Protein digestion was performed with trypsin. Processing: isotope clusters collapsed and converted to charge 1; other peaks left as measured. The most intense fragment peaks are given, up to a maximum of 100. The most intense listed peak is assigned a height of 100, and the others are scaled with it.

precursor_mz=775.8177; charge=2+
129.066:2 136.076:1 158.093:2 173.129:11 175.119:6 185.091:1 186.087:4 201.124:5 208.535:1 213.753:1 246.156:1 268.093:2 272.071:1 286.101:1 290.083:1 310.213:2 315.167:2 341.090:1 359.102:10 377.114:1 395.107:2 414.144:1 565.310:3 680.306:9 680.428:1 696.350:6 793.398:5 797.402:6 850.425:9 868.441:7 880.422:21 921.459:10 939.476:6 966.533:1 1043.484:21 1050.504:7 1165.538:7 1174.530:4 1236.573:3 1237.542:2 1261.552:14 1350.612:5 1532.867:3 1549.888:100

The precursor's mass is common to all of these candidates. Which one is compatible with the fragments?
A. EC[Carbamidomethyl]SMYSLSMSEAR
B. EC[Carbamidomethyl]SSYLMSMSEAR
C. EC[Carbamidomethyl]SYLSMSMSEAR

Candidate A, EC[Carbamidomethyl]SMYSLSMSEAR.

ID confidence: almost certain, 99%
Fragment annotation: Imm-Y 136.076, y1-NH3 158.093, y1 175.119, y2 246.156, b2-H2O 272.071, b2 290.083, b3-H2O 359.102, b3 377.114, y6 680.306, y7 793.398, y8 880.422, y9 1043.484, y10 1174.530, y11 1261.552